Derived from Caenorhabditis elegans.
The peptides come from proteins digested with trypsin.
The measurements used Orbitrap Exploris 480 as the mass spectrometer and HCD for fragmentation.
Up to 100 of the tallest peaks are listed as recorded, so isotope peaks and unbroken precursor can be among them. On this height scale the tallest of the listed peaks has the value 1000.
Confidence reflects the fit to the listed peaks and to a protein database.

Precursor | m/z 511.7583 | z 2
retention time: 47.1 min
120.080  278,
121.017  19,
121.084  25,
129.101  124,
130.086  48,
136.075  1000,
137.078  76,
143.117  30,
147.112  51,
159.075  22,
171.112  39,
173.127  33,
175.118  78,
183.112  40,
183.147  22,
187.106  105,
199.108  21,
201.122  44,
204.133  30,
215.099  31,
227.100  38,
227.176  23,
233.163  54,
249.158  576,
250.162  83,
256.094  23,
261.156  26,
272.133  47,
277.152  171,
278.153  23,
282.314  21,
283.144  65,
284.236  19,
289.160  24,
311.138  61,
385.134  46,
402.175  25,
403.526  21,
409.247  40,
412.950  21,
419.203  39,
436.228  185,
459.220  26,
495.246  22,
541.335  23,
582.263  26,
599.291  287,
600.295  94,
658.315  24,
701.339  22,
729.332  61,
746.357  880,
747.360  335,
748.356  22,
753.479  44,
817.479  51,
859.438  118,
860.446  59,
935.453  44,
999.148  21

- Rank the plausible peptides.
  YLFYFNR
ID confidence: 99%
Other candidates: none found

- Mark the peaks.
  175.118  y1
289.160  y2
436.228  y3
599.291  y4
746.357  y5
859.438  y6
277.152  b2
272.133  y2-NH3
419.203  y3-NH3
582.263  y4-NH3
729.332  y5-NH3
249.158  a2
283.144  int. FY-CO
311.138  int. FY
120.080  imm. F
136.075  imm. Y
121.084  imm. F isotope
137.078  imm. Y isotope
250.162  a2 isotope
278.153  b2 isotope
600.295  y4 isotope
747.360  y5 isotope
748.356  y5 2nd isotope
860.446  y6 isotope

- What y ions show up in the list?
  y1, y2, y3, y4, y5 and y6.